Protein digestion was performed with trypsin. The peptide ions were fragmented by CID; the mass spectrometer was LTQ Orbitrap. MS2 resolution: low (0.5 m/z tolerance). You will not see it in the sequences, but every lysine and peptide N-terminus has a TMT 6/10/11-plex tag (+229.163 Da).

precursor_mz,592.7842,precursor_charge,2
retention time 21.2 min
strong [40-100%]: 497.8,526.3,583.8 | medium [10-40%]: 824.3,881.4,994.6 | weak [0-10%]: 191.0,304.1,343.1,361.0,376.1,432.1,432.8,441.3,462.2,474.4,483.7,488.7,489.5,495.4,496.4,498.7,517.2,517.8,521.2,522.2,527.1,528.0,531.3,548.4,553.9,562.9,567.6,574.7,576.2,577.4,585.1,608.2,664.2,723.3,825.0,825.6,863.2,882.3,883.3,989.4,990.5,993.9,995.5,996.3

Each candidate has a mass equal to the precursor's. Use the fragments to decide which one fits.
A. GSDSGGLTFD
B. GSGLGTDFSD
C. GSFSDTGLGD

C = GSFSDTGLGD.

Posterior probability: 99%
Peak annotations: 583.8: precursor-H2O++, 994.6: b8+, 881.4: b7+, 824.3: b6+, 723.3: b5+, 191.0: y2+, 361.0: y4+, 995.5: b8+ isotope, 304.1: y3+, 882.3: b7+ isotope, 462.2: y5+, 664.2: y7+, 608.2: b4+